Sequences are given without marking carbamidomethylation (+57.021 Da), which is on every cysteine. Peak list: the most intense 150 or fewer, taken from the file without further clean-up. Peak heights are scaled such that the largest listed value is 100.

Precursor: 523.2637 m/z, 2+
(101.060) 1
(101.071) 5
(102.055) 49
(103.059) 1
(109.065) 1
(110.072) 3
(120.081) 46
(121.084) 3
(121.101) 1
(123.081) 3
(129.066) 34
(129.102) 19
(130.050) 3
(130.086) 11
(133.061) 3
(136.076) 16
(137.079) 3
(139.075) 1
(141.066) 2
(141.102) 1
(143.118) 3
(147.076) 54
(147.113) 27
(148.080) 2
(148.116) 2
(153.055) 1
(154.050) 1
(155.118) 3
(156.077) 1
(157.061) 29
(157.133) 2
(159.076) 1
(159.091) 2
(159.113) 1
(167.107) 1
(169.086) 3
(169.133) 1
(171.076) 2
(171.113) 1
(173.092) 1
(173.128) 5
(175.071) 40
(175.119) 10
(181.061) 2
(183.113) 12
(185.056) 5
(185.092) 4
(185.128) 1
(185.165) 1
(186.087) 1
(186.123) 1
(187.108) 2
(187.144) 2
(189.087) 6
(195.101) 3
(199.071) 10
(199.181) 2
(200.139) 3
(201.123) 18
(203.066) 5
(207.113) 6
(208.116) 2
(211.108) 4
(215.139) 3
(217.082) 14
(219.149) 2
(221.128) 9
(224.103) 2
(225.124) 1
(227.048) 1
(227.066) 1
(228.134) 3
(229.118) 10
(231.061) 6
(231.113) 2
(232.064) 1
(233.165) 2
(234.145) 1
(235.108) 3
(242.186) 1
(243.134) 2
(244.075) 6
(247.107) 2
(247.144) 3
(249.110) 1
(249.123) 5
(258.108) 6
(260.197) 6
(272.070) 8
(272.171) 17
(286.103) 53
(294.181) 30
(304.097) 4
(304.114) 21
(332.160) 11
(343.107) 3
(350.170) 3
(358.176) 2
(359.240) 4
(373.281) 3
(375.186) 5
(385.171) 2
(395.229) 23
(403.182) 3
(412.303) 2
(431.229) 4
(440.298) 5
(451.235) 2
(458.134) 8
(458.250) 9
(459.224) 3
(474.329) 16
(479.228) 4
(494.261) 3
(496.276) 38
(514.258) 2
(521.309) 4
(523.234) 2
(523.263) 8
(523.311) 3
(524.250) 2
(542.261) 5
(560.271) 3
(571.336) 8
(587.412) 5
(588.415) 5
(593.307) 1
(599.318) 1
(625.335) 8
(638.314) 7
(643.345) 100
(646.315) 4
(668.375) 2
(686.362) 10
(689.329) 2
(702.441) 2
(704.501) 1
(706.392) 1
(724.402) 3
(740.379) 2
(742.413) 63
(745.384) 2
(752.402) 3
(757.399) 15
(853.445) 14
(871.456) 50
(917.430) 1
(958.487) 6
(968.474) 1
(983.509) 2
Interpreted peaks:
  147.113 y1
  294.181 y2
  395.229 y3
  496.276 y4
  643.345 y5
  742.413 y6
  871.456 y7
  958.487 y8
  175.071 b2
  304.114 b3
  403.182 b4
  129.102 y1-H2O
  130.086 y1-NH3
  625.335 y5-H2O
  724.402 y6-H2O
  853.445 y7-H2O
  157.061 b2-H2O
  286.103 b3-H2O
  385.171 b4-H2O
  147.076 a2
  375.186 a4
  514.258 precursor-H2O++
  523.263 precursor++
  189.087 SE-CO internal
  199.071 SE-H2O internal
  201.123 EV-CO internal
  211.108 EV-H2O internal
  217.082 SE internal
  219.149 VF-CO internal
  221.128 FT-CO internal
  229.118 EV internal
  231.113 FT-H2O internal
  247.144 VF internal
  249.123 FT internal
  332.160 FTT-H2O internal
  350.170 FTT internal
  102.055 E immonium
  120.081 F immonium
  103.059 E immonium iso1
  121.084 F immonium iso1
  148.080 a2 iso1
  148.116 y1 iso1
Peptide call: SSEVFTTFK (prob. 0.99)
Modified residues: none
Theoretical neutral mass: 1044.5128 Da
Matched intensity: 66%
Residues the ladder does not order: none

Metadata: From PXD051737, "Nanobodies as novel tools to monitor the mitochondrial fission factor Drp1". The sample is from Homo sapiens. Sample details: strain: U2OS; material: cell lysate pull-down (bound fraction); extract: nanotrap immunoprecipitation. Protease: trypsin. Tandem mass spectra were obtained on Q Exactive HF. Fragment m/z values are singly charged equivalents where a charge could be assigned, and as recorded otherwise.